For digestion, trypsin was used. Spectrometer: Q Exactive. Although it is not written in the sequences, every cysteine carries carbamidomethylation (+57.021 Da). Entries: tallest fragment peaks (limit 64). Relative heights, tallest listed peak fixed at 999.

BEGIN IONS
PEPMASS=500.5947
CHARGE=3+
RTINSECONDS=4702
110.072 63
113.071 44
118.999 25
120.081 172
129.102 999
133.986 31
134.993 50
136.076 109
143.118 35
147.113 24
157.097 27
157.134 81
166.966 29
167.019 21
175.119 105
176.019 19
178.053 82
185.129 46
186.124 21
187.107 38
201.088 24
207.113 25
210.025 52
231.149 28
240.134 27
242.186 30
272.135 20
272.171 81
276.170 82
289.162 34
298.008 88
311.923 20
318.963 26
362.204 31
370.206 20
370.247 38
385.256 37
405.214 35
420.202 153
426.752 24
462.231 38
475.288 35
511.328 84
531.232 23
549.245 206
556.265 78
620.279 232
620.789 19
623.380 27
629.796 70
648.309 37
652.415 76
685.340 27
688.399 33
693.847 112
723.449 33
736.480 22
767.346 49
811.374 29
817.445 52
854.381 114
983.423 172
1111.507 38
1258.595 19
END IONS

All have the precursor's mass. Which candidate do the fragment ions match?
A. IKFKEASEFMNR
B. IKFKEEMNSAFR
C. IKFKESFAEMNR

C
The b and y ion matches total 11 for A, 9 for B and 14 for C.

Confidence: confident, 99%
Explained peaks:
ion	m/z
y1	175.119
y2	289.162
y3	420.202
y4	549.245
y5	620.279
y6	767.346
y7	854.381
y8	983.423
y9	1111.507
y9^2+	556.265
y10	1258.595
y10^2+	629.796
y11^2+	693.847
b2	242.186
y2-NH3	272.135
y4-H2O	531.232
y10-H2O^2+	620.789
y11-NH3^2+	685.340
b3-H2O^2+	186.124
int. FKE	405.214
Imm-F	120.081